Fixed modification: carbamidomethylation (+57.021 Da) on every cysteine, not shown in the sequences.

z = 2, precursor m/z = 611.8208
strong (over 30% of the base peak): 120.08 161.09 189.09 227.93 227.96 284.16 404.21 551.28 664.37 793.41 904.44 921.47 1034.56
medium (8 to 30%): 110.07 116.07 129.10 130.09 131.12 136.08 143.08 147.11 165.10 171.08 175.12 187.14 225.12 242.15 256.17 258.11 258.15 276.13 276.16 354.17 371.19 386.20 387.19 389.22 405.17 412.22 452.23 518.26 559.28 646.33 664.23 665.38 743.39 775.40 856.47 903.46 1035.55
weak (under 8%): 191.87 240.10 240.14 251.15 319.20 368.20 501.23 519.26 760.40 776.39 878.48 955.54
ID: STLQELFQEK (confidence 0.99)
Formula: C54H87N13O19 | Mass error: +2.4 ppm | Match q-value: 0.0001 | Neutral mass: 1221.627 Da
Annotated peaks:
* 120.08 = imm. F
* 129.10 = y1-18
* 130.09 = y1-17
* 147.11 = y1
* 161.09 = a2
* 171.08 = b2-18
* 189.09 = b2
* 240.10 = int(QE-18)
* 242.15 = int(LQ)
* 258.11 = int(QE)
* 258.15 = y2-18
* 276.16 = y2
* 284.16 = b3-18
* 371.19 = int(LQE)
* 386.20 = y3-18
* 387.19 = y3-17
* 404.21 = y3
* 405.17 = int(FQE)
* 412.22 = b4-18
* 452.23 = y7-18^2
* 518.26 = int(QELF)
* 551.28 = y4
* 664.37 = y5
* 775.40 = y6-18
* 776.39 = y6-17
* 793.41 = y6
* 903.46 = y7-18
* 904.44 = y7-17
* 921.47 = y7
* 1034.56 = y8

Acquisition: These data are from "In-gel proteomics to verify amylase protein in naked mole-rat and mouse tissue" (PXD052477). The study covers Mus musculus and Heterocephalus glaber. Experimental condition: extract: in-gel tryptic digest. The proteins underwent trypsin digestion. The instrument in this experiment was Orbitrap Exploris 480; ions were fragmented by HCD.